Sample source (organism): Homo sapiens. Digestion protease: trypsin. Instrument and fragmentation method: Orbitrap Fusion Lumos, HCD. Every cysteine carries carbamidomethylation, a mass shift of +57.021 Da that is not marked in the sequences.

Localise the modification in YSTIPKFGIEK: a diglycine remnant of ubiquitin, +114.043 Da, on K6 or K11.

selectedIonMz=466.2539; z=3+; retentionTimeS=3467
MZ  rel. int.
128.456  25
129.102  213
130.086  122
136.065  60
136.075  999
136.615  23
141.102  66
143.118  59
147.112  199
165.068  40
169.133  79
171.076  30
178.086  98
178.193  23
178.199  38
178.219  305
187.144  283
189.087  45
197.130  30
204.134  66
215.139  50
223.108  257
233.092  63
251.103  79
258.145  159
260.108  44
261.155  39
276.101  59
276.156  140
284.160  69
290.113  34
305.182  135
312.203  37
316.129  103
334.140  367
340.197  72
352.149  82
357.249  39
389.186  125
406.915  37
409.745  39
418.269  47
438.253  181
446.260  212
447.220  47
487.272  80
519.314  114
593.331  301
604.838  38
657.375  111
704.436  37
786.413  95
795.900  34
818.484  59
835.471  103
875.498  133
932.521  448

The modification is located at K6, i.e. YSTIPK(gg)FGIEK. When tested against y_1 at 147.112, y_4 at 446.260 and y_5 at 593.331, the placement at K6 holds and the placement at K11 does not.

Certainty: confident
Annotation: 129.102 = y_1-H2O, 130.086 = y_1-NH3, 136.075 = immonium Y, 147.112 = y_1, 171.076 = internal ST-H2O, 187.144 = internal TI-CO, 189.087 = internal ST, 197.130 = internal TI-H2O, 215.139 = internal TI, 223.108 = a_2, 233.092 = b_2-H2O, 251.103 = b_2, 258.145 = y_2-H2O, 276.156 = y_2, 312.203 = internal PK(gg)-CO, 334.140 = b_3-H2O, 340.197 = internal PK(gg), 352.149 = b_3, 446.260 = y_4, 447.220 = b_4-H2O, 593.331 = y_5, 657.375 = internal PK(gg)FGI, 786.413 = b_6-H2O, 835.471 = y_6, 932.521 = y_7